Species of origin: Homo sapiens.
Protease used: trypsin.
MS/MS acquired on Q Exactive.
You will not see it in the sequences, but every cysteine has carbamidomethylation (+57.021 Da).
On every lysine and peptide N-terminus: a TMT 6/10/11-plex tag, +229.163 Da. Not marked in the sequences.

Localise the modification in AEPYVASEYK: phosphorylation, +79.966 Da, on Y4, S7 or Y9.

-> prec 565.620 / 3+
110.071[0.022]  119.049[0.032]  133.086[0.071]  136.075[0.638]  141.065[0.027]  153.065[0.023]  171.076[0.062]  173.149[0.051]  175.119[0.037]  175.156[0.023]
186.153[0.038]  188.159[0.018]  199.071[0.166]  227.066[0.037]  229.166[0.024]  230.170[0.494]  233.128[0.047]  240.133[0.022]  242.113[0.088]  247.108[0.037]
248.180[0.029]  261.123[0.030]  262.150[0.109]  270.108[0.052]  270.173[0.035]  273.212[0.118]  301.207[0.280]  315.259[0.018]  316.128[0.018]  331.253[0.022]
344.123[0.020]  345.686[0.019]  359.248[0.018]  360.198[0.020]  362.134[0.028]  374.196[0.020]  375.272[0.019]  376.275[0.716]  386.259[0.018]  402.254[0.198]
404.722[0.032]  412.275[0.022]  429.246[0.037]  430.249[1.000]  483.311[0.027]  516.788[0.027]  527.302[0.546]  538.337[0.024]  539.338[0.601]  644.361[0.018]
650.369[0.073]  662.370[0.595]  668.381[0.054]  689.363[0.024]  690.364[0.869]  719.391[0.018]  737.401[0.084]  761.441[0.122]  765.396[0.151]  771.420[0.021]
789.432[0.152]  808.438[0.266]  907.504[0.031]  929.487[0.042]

There is a fit between y2++ at 270.173, y2+ at 539.338 and y3+ at 668.381 and S7, and none between y2++ at 270.173, y2+ at 539.338 and y3+ at 668.381 and Y9. The observation of b4+ at 690.364 and b5+ at 789.432 is consistent with S7 and inconsistent with Y4. The position is S7, as in AEPYVAS[Phospho]EYK.

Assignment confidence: firm, 99%
Identified fragments:
| m/z | ion |
|---|---|
| 136.075 | imm Y |
| 230.170 | intact tag |
| 233.128 | int. PY-CO |
| 261.123 | int. PY |
| 270.173 | y2++ |
| 273.212 | a1+ |
| 301.207 | b1+ |
| 359.248 | y1-NH3+ |
| 376.275 | y1+ |
| 402.254 | a2+ |
| 404.722 | y5-H3PO4++ |
| 430.249 | b2+ |
| 527.302 | b3+ |
| 539.338 | y2+ |
| 650.369 | y3-H2O+ |
| 662.370 | a4+ |
| 668.381 | y3+ |
| 690.364 | b4+ |
| 737.401 | y4-H3PO4+ |
| 761.441 | a5+ |
| 771.420 | b5-H2O+ |
| 789.432 | b5+ |
| 808.438 | y5-H3PO4+ |
| 907.504 | y6-H3PO4+ |
| 929.487 | b7-H3PO4+ |